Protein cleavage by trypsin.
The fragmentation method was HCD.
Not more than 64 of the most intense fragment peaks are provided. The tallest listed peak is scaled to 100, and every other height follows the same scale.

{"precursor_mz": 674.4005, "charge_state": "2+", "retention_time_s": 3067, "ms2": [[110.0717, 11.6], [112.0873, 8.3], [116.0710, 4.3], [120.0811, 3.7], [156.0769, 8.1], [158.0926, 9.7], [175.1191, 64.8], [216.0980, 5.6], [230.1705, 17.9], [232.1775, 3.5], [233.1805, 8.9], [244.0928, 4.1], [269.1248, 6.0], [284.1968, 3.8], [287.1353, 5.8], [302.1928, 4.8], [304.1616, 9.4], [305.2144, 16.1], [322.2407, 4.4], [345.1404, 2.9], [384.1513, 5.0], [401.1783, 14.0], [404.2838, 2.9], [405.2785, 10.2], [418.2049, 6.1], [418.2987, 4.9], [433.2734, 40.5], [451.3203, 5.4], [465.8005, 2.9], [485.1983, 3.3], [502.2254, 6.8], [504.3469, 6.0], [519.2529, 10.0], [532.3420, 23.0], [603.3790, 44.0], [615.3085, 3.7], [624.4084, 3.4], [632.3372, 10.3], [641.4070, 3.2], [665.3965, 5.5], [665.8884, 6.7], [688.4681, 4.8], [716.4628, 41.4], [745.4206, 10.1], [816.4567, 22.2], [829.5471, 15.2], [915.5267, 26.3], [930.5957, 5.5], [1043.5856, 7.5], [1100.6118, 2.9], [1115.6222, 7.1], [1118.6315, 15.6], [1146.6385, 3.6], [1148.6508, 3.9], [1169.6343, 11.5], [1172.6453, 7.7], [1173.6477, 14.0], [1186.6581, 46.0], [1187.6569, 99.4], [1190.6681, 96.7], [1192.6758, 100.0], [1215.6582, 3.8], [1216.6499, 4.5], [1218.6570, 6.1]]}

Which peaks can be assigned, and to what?
  175.1191 y1
  304.1616 y2
  418.2049 y3
  519.2529 y4
  632.3372 y5
  745.4206 y6
  816.4567 y7
  915.5267 y8
  433.2734 b1
  532.3420 b2
  603.3790 b3
  716.4628 b4
  829.5471 b5
  930.5957 b6
  158.0926 y1-NH3
  287.1353 y2-NH3
  401.1783 y3-NH3
  502.2254 y4-NH3
  615.3085 y5-NH3
  405.2785 a1
  504.3469 a2
  688.4681 a4
  665.3965 p-H2O^2+
  665.8884 p-NH3^2+
  216.0980 internal TN
  244.0928 internal NE
  284.1968 internal VAL
  345.1404 internal TNE
  112.0873 R-NH3 immonium
  305.2144 intact tag

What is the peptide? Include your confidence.
[TMTpro]-QVALLTNER
Assignment confidence: 99%

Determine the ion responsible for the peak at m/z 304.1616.
The peak at m/z 304.1616 belongs to y2, i.e. the last 2 residues (ER), charge 1+.

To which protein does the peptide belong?
Origin recognition complex subunit 3 (ORC3, Q9UBD5, Homo sapiens), residues 384 to 392.